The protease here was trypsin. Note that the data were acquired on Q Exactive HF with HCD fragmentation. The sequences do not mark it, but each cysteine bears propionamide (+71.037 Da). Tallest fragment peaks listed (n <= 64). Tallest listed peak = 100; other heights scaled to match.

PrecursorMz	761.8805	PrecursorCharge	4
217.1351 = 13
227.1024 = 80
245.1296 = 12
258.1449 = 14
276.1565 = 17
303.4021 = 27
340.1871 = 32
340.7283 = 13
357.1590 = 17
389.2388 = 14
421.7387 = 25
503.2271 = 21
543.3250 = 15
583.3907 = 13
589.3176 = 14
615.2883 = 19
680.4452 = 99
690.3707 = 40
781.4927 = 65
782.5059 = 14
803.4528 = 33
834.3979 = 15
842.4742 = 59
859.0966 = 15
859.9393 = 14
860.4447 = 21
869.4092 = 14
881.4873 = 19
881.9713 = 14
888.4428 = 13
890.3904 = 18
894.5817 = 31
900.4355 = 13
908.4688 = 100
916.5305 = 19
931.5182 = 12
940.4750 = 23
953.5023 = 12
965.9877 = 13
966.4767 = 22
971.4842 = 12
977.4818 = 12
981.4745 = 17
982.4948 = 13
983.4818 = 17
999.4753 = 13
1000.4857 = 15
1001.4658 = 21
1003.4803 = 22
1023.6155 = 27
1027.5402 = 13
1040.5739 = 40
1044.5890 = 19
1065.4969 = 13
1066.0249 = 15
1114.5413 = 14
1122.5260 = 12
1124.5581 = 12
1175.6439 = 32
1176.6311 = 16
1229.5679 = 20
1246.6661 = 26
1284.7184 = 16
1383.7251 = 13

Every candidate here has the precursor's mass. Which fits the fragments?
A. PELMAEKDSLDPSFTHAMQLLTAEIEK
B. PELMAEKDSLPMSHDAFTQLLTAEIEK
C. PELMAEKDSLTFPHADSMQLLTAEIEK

PELMAEKDSLDPSFTHAMQLLTAEIEK, option A. The counts of b and y ions that match are 20 for A, 13 for B and 15 for C.

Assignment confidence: very high
Peak labels:
| m/z | ion |
|---|---|
| 227.1024 | b2 |
| 258.1449 | y2-H2O |
| 276.1565 | y2 |
| 340.1871 | b3 |
| 389.2388 | y3 |
| 589.3176 | y5 |
| 615.2883 | b11++ |
| 690.3707 | y6 |
| 803.4528 | y7 |
| 859.9393 | y15++ |
| 860.4447 | y15++ isotope |
| 908.4688 | y16++ |
| 916.5305 | y8 |
| 965.9877 | y17++ |
| 1001.4658 | b9 |
| 1044.5890 | y9 |
| 1066.0249 | y19++ |
| 1114.5413 | b10 |
| 1175.6439 | y10 |
| 1229.5679 | b11 |
| 1246.6661 | y11 |
| 1383.7251 | y12 |